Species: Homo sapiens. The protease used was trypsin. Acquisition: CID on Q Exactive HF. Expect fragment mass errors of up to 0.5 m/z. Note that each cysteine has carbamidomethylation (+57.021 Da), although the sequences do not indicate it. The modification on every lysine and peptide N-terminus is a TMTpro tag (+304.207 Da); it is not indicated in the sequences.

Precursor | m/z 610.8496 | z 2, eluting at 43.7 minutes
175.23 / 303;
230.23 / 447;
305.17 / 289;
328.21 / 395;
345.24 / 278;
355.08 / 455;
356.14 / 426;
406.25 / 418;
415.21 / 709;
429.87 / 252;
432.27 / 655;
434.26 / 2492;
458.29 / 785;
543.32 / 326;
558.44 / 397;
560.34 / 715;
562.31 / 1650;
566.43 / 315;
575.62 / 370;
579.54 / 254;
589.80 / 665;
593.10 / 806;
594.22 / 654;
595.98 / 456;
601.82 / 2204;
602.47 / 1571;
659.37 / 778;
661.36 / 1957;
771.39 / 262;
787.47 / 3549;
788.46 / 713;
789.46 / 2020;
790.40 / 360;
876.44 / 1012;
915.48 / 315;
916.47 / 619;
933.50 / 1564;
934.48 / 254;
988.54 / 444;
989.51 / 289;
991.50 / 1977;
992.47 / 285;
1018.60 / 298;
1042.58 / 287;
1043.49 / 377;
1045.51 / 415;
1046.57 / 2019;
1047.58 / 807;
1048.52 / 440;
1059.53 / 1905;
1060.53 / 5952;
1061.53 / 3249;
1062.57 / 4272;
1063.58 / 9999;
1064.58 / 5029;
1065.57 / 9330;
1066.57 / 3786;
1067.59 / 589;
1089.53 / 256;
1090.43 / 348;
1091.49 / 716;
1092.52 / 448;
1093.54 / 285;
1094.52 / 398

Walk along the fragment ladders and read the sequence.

Taking the precursor at m/z 610.8496 with its charge of 2+, we get a neutral mass of 1219.685 Da.

y ladder from the C-terminus, baseline water + proton = 19.018:
y1 175.23: +156.21 = R
y3 345.24: +170.01 = a mass that would fit A + V, or G + L/I
y4 432.27: +87.03 = S
y5 560.34: +128.07 = Q
y6 659.37: +99.03 = V
y7 787.47: +128.10 = Q
Intact peptide (MH+) less the final y ion: 433.22 = E with the terminal +304.21

Reading the b ions from the N-terminus, with a proton (1.007) as the start:
b1 434.26: +433.25 = E with the terminal +304.21
b2 562.31: +128.05 = Q
b3 661.36: +99.05 = V
b4 789.46: +128.10 = Q
b5 876.44: +86.98 = S
b6 933.50: +57.06 = G
b7 1046.57: +113.07 = L/I
Going from the last b ion to the whole peptide (MH+ minus water): 156.11 = R

With a calculated mass of 1219.685 Da, EQVQSGLR is the matched peptide. Caveat: nothing in these steps tells L from I.

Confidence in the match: 99%
Peaks accounted for:
m/z 787.47: y7
m/z 434.26: b1
m/z 601.82: parent-H2O²⁺
m/z 789.46: b4
m/z 1046.57: b7
m/z 661.36: b3
m/z 562.31: b2
m/z 933.50: b6
m/z 876.44: b5
m/z 1047.58: b7 13C
m/z 659.37: y6
m/z 560.34: y5
m/z 788.46: y7 13C
m/z 415.21: y4-NH3
m/z 432.27: y4
m/z 916.47: b6-NH3
m/z 406.25: a1
m/z 328.21: y3-NH3
m/z 790.40: b4 13C
m/z 543.32: y5-NH3
m/z 915.48: b6-H2O
m/z 175.23: y1
m/z 1018.60: a7
m/z 345.24: y3
m/z 771.39: b4-H2O
m/z 934.48: b6 13C